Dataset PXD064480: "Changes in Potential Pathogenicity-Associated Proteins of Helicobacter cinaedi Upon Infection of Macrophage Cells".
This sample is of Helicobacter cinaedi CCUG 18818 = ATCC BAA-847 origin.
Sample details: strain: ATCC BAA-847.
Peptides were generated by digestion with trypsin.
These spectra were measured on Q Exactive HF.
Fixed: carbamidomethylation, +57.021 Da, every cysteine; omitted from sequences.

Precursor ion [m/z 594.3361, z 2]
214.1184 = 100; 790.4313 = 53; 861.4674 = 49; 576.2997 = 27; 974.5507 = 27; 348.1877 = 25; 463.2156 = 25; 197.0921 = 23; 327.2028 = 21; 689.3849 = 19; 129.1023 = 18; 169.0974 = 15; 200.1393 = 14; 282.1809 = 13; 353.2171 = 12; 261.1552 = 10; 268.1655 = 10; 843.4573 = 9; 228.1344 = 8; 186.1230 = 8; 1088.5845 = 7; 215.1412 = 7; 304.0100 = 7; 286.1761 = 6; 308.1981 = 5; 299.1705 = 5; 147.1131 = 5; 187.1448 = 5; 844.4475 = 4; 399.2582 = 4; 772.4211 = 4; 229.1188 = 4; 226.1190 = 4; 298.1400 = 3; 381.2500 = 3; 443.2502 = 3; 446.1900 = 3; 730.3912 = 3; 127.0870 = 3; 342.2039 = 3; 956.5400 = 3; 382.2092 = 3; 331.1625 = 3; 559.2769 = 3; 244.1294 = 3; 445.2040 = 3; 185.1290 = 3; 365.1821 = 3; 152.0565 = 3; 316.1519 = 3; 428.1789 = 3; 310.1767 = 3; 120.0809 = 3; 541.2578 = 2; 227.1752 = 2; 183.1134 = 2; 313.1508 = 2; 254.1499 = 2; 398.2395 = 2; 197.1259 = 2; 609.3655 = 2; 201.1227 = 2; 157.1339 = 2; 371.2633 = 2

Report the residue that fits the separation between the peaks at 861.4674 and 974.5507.
The match is leucine or isoleucine (L/I): gap 113.0833, residue mass 113.0841.

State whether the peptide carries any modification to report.
No.

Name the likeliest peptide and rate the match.
VNLATLLDSNK
Assignment confidence: 99%
Competing matches: n/a

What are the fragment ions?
[(147.1131, "y1"), (261.1552, "y2"), (348.1877, "y3"), (463.2156, "y4"), (576.2997, "y5"), (689.3849, "y6"), (790.4313, "y7"), (861.4674, "y8"), (974.5507, "y9"), (1088.5845, "y10"), (214.1184, "b2"), (327.2028, "b3"), (398.2395, "b4"), (129.1023, "y1-H2O"), (244.1294, "y2-NH3"), (331.1625, "y3-NH3"), (445.2040, "y4-H2O"), (446.1900, "y4-NH3"), (559.2769, "y5-NH3"), (772.4211, "y7-H2O"), (843.4573, "y8-H2O"), (844.4475, "y8-NH3"), (956.5400, "y9-H2O"), (197.0921, "b2-NH3"), (310.1767, "b3-NH3"), (186.1230, "a2"), (157.1339, "int(LA-CO)"), (185.1290, "int(LA)"), (187.1448, "int(TL-CO)"), (200.1393, "int(NL-CO)"), (201.1227, "int(LD-CO)"), (215.1412, "int(TL)"), (227.1752, "int(LL)"), (228.1344, "int(NL)"), (229.1188, "int(LD)"), (268.1655, "int(LAT-H2O)"), (286.1761, "int(LAT)"), (298.1400, "int(LDS-H2O)"), (299.1705, "int(NLA)"), (316.1519, "int(LDS)"), (342.2039, "int(LLD)"), (399.2582, "int(LATL)"), (443.2502, "int(TLLD)")]

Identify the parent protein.
Radical SAM domain protein (HCCG_01166, A0ABN0BAI8), residues 23 to 33 (not unique: other genes encoding it, 1).

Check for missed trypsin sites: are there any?
It has none.

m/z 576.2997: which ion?
Ion y5 is the peak at m/z 576.2997: the last 5 residues (LDSNK), charge 1+.